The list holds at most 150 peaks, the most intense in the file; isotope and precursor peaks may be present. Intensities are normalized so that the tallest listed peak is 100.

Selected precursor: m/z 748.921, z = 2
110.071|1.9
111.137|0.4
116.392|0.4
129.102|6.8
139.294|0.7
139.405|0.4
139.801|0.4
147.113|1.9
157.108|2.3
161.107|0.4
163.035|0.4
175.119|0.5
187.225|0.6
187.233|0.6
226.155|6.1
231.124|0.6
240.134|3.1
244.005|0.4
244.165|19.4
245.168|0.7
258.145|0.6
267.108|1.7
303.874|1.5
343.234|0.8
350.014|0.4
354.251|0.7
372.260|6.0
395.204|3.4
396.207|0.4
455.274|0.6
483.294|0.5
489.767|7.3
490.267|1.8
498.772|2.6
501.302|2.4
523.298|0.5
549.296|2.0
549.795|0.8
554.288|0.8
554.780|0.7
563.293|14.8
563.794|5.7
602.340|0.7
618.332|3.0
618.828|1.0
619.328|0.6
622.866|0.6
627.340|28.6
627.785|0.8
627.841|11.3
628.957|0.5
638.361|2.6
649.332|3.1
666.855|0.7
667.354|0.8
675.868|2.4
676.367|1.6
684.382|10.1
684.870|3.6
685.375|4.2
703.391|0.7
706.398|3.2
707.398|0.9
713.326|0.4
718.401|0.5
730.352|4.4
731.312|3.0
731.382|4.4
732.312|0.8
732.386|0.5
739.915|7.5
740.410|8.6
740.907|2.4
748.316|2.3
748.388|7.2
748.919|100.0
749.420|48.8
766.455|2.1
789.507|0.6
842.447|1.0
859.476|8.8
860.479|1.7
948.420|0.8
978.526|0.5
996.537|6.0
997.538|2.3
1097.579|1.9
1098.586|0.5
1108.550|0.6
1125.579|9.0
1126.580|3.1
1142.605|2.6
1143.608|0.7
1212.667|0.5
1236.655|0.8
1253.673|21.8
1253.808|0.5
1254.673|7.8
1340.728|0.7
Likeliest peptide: RQGLFEKHEKPK
Conf.: confident, 99%
Formula: C67H109N21O18
Calculated mass: 1495.8259 Da
Intensity explained: 86%
Bond coverage: 10 of 11
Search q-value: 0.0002
Taxon: Homo sapiens
Precursor neutral mass: 1495.827 Da
Explained peaks: Imm-H = 110.071, y1-H2O = 129.102, y1 = 147.113, y2-H2O = 226.155, internal-EK-H2O = 240.134, y2 = 244.165, y2+i = 245.168, internal-EK = 258.145, internal-HE = 267.108, y3-H2O = 354.251, y3 = 372.260, internal-EKH = 395.204, internal-EKH+i = 396.207, b4 = 455.274, y4-H2O = 483.294, b8-H2O^2 = 489.767, b8-H2O^2+i = 490.267, b8^2 = 498.772, y4 = 501.302, internal-KHEK = 523.298, b9-H2O^2 = 554.288, b9-NH3^2 = 554.780, b9^2 = 563.293, b9^2+i = 563.794, b5 = 602.340, b10-H2O^2 = 618.332, b10-H2O^2+i = 618.828, b10-H2O^2+2i = 619.328, b10^2 = 627.340, b10^2+i = 627.841, y5 = 638.361, b11-H2O^2 = 666.855, b11-NH3^2 = 667.354, b11^2 = 675.868, b11^2+i = 676.367, a6 = 703.391, b6 = 731.382, b6+i = 732.386, parent-H2O^2 = 739.915, parent-NH3^2 = 740.410, parent-NH3^2+i = 740.907, parent^2 = 748.919, parent^2+i = 749.420, y6 = 766.455, b7-NH3 = 842.447, b7 = 859.476, b7+i = 860.479, b8-H2O = 978.526, b8 = 996.537, b8+i = 997.538, a9 = 1097.579, a9+i = 1098.586, b9-NH3 = 1108.550, b9 = 1125.579, b9+i = 1126.580, y10 = 1212.667, b10-NH3 = 1236.655, b10 = 1253.673, b10+i = 1254.673, y11 = 1340.728

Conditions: Organism: Homo sapiens. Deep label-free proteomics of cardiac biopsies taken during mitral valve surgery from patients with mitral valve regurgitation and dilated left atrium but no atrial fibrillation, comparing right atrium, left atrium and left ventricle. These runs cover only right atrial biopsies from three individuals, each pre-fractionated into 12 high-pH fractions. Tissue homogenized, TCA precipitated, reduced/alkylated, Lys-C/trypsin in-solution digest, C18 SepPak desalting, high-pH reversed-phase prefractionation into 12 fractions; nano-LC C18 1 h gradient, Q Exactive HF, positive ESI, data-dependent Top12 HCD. Sample conditions: material: right atrium biopsy; clinical group: mitral valve regurgitation; fraction: 9. Digested with trypsin. Peptide fragmentation: HCD.